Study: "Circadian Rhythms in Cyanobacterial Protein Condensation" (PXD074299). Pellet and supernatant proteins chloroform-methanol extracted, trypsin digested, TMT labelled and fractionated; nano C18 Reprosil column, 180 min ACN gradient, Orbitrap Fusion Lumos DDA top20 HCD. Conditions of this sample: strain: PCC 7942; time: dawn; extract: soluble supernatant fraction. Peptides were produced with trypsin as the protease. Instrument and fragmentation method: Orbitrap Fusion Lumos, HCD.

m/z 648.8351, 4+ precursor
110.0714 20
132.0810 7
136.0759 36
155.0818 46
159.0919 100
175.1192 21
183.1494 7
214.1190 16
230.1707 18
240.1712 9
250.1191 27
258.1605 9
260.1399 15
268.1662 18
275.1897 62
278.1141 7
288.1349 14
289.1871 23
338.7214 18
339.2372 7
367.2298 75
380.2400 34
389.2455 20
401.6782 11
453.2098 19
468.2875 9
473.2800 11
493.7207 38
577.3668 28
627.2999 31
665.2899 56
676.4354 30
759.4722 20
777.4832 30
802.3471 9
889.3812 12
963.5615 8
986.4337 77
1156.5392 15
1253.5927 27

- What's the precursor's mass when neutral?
  Take the m/z, subtract 1.00728, multiply what remains by 4, and you get 2591.311 Da.

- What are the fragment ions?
  y1 +R = 175.12 | y3 +YD = 453.21 | y5 +PD = 665.29 | y6 +H = 802.35 | y6²⁺ = 401.68 | y7 +S = 889.38 | y8 +P = 986.43 | y8²⁺ = 493.72 | y10 +GL = 1156.54 | y11 +P = 1253.59 | y11²⁺ = 627.30 | b1 +[TMT6plex]-H = 367.23 | b3 +PL = 577.37 | b3²⁺ = 289.19 | b4 +V = 676.44 | b4²⁺ = 338.72 | b5 +T = 777.48 | b5²⁺ = 389.25 | b6 +W = 963.56 | b5-H2O = 759.47 | b5-H2O²⁺ = 380.24 | b6-H2O²⁺ = 473.28 | a1 = 339.24 | PG internal = 155.08 | VN internal = 214.12 | NY-CO internal = 250.12 | TW-CO internal = 260.14 | PGL internal = 268.17 | NY internal = 278.11 | TW internal = 288.13 | immonium H = 110.07 | immonium Y = 136.08 | immonium W = 159.09 | whole tag = 230.17

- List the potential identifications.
  [TMT6plex]-HPLVTWVNYPGLPSHPDYDR 99%

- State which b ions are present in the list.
  b1, b3, b4, b5 and b6.

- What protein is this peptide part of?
  O-acetylhomoserine/O-acetylserine sulfhydrylase (Synpcc7942_0370, Q31RB7), residues 316 to 335.

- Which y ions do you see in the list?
  y1, y3, y5, y6, y7, y8, y10 and y11.